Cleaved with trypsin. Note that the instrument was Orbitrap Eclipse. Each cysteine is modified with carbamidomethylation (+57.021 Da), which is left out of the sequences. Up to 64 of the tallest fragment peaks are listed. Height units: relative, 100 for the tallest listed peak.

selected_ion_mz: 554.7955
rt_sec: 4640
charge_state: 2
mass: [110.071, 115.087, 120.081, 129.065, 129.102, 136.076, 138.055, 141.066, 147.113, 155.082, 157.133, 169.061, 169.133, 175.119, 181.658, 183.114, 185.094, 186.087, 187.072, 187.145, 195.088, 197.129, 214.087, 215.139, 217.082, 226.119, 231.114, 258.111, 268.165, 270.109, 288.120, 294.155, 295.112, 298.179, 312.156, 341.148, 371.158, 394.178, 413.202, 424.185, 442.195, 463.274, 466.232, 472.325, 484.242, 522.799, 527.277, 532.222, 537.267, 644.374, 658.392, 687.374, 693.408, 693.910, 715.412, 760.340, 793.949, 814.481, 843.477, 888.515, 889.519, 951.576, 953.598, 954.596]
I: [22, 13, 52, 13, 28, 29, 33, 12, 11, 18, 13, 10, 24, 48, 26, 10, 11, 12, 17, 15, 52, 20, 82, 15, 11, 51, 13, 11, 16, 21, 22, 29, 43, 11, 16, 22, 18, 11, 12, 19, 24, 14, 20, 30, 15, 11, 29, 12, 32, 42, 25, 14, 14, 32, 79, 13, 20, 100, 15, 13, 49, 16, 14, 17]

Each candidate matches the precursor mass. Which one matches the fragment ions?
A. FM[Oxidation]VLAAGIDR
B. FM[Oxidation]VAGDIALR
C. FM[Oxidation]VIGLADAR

Select B (FM[Oxidation]VAGDIALR).

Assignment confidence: high, 99%
Ions assigned:
* 814.481 = y8
* 715.412 = y7
* 120.081 = immonium F
* 175.119 = y1
* 295.112 = b2
* 644.374 = y6
* 472.325 = y4
* 231.114 = b2-CH4SO
* 522.799 = precursor-CH4SO++
* 394.178 = b3